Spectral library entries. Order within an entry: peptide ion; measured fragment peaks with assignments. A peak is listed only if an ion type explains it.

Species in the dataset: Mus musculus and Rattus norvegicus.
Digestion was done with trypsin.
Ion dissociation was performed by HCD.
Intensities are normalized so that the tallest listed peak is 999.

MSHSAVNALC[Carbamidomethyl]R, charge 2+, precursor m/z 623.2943
104.053(69) = immonium M
110.071(639) = immonium H
143.118(58) = int. AV-CO
158.091(37) = y1-NH3
171.113(33) = int. AV
175.119(170) = y1
186.123(31) = int. VN-CO
191.084(25) = a2
197.103(33) = int. SH-CO
214.118(46) = int. VN
225.098(267) = int. SH
240.133(78) = int. SAV-H2O
258.143(34) = int. SAV
312.126(32) = int. SHS
335.150(51) = y2
338.126(175) = b3-H2O
356.137(151) = b3
391.163(631) = b8-NH3 2+
415.180(39) = a4
437.216(29) = y8-NH3 2+
443.169(99) = b4
448.232(72) = y3
496.194(54) = b5-H2O
505.251(356) = y9-H2O 2+
514.261(393) = y9 2+
519.268(63) = y4
548.766(96) = y10-H2O 2+
557.771(86) = y10 2+
613.274(45) = b6
614.284(121) = precursor-H2O 2+
633.311(260) = y5
732.380(252) = y6
803.417(458) = y7
872.432(58) = y8-H2O
890.448(999) = y8
1027.508(65) = y9
1114.532(37) = y10
Probability: 0.99